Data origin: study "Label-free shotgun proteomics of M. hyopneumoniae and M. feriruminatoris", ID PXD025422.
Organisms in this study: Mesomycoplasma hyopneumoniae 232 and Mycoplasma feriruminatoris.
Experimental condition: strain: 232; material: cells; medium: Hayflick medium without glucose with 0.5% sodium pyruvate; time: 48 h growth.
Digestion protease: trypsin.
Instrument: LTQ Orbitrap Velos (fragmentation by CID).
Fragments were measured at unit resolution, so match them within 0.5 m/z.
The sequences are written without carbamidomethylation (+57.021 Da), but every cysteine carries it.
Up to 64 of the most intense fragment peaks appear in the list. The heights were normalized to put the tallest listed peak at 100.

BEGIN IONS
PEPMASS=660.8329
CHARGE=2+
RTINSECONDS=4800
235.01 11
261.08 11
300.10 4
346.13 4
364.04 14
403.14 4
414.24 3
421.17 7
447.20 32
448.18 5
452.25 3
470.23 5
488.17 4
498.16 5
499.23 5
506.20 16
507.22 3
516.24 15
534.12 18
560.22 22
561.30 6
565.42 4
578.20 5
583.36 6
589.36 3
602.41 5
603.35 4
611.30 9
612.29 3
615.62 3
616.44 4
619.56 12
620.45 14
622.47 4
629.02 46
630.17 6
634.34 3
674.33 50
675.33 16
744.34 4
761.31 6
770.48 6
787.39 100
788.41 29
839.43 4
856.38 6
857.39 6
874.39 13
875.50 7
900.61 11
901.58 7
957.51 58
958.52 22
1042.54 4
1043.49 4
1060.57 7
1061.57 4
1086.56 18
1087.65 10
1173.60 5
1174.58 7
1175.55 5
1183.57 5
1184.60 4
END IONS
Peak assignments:
- y2, 261.08
- y3, 447.20
- y4, 560.22
- y5, 674.33
- y6, 787.39
- y7, 900.61
- y8, 957.51
- y9, 1086.56
- y10, 1173.60
- b2, 235.01
- b3, 364.04
- b4, 421.17
- b5, 534.12
- b7, 761.31
- b8, 874.39
- b9, 1060.57
- b10, 1174.58
- y6-NH3, 770.48
- b3-H2O, 346.13
- b4-H2O, 403.14
- b5-H2O, 516.24
- b7-NH3, 744.34
- b8-H2O, 856.38
- b8-NH3, 857.39
- b9-H2O, 1042.54
- b9-NH3, 1043.49
- a5, 506.20
- y3 13C, 448.18
- y4 13C, 561.30
- y5 13C, 675.33
- y6 13C, 788.41
- b8 13C, 875.50
- y7 13C, 901.58
- y8 13C, 958.52
- b9 13C, 1061.57
- y9 13C, 1087.65
- b10 13C, 1175.55
Suggested sequence: M[+15.9949]SEGIINLWNK (very strong)
Chemical formula: C58H93N15O18S; Calculated monoisotopic mass: 1319.6544 Da; Intensity explained: 76%; Cleavages seen: 10 of 10; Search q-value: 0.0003; From protein: Uncharacterized protein (mhp385, Q600R9); Location: 564-574; Species: Mesomycoplasma hyopneumoniae; Measured neutral mass: 1319.651 Da; Stretches of unproven order: none